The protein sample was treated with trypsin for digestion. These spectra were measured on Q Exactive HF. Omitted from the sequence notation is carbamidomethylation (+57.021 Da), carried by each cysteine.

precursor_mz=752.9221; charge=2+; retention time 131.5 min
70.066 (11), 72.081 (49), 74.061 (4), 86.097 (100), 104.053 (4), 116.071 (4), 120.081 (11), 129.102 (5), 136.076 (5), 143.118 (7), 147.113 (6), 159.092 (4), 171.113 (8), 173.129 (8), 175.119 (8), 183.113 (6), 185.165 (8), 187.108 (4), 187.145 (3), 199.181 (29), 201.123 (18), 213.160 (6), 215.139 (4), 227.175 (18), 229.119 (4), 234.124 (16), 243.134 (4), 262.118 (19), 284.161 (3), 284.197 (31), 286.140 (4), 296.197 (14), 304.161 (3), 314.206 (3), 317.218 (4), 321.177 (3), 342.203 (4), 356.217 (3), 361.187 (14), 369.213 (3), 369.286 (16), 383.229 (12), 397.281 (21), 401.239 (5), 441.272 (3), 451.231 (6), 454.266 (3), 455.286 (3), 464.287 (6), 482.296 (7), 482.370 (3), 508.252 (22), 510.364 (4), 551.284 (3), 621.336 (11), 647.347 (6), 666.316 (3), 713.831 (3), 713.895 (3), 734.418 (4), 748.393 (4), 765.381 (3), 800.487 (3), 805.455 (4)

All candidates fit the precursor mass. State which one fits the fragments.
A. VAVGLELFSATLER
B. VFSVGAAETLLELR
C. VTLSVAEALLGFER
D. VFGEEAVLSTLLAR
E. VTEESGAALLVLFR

(C)
Number of matched b and y ions: 3 for A, 1 for B, 10 for C, 2 for D and 2 for E.

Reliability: very strong, 99%
Peak identities: immonium V = 72.08, immonium T = 74.06, immonium L/I = 86.10, immonium F = 120.08, internal VA-CO = 143.12, internal VA = 171.11, a2 = 173.13, y1 = 175.12, b2-H2O = 183.11, internal SV = 187.11, internal TL-CO = 187.15, internal LL-CO = 199.18, b2 = 201.12, internal TL = 215.14, internal LL = 227.18, internal LLG = 284.20, b3-H2O = 296.20, y2 = 304.16, b3 = 314.21, b4-H2O = 383.23, b4 = 401.24, y3 = 451.23, b5-H2O = 482.30, y4 = 508.25, y5 = 621.34, y6 = 734.42, y7 = 805.46